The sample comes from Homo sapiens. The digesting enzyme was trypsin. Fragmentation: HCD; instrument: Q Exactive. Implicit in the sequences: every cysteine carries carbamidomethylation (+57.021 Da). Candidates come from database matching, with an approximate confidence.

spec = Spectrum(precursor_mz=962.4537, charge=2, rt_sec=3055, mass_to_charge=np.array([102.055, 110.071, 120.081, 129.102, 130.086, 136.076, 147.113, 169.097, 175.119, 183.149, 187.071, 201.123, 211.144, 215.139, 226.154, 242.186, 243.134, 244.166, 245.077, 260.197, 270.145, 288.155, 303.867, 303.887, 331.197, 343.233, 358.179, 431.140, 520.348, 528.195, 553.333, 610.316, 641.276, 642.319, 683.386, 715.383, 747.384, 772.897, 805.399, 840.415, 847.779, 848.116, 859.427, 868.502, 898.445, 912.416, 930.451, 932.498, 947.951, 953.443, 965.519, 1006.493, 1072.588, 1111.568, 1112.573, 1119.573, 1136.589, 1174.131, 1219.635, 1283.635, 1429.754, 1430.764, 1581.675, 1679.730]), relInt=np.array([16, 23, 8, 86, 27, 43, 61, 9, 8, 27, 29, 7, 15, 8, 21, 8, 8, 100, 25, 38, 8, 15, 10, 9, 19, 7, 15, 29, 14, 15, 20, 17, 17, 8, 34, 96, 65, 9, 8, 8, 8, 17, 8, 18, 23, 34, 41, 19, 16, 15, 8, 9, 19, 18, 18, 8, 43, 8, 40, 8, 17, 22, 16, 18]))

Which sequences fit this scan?
ADEDPIM(ox)GFHQM(ox)FLLK
ID confidence: 0.99

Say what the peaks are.
E immonium 102.055, H immonium 110.071, F immonium 120.081, y_1-H2O 129.102, y_1-NH3 130.086, y_1 147.113, b_2 187.071, y_2-H2O 242.186, y_2 260.197, internal-PIM(ox) 358.179, b_4 431.140, y_4 520.348, b_5 528.195, y_10-CH4SO 2+ 610.316, b_6 641.276, y_10 2+ 642.319, y_12-CH4SO 2+ 715.383, y_12 2+ 747.384, y_7-CH4SO 868.502, parent-CH4SO 2+ 930.451, y_7 932.498, parent-H2O 2+ 953.443, y_9-CH4SO 1072.588, y_9-NH3 1119.573, y_9 1136.589, y_10-CH4SO 1219.635, y_10 1283.635